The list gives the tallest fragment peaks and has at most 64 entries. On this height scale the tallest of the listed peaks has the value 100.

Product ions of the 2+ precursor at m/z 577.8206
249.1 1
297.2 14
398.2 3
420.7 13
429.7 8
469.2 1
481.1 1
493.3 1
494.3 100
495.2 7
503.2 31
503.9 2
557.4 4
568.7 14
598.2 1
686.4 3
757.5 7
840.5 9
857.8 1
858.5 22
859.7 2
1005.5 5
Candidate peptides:
  [+229.1629]-TIIEATFM (99%)
Formula: C50[13C]4H88N9[15N]O15S
Theoretical neutral mass: 1153.6256 Da
Mass error: +0.9 ppm
Cleavages seen: 5 of 7
Observed mass: 1153.627 Da
Residues whose order the peaks leave open: T1-I3
Peak assignments:
249.1 1 n/a
297.2 14 y(2)
398.2 3 y(3)
420.7 13 n/a
429.7 8 n/a
469.2 1 n/a
481.1 1 n/a
493.3 1 n/a
494.3 100 n/a
495.2 7 n/a
503.2 31 n/a
503.9 2 n/a
557.4 4 b(3)
568.7 14 p-H2O++
598.2 1 n/a
686.4 3 b(4)
757.5 7 b(5)
840.5 9 b(6)-H2O
857.8 1 n/a
858.5 22 b(6)
859.7 2 b(6) isotope
1005.5 5 b(7)

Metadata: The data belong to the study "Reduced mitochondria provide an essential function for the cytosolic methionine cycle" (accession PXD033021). Sample species: Paratrimastix pyriformis. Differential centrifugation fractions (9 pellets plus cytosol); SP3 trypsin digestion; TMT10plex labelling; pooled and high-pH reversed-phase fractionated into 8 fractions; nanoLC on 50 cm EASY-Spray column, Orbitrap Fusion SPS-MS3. Sample details: material: cells; tmt channels: differential centrifugation subcellular fractions (LOPIT). The protease used was trypsin. Spectra from Orbitrap Fusion, fragmentation method CID. MS2 resolution: low (0.5 m/z tolerance).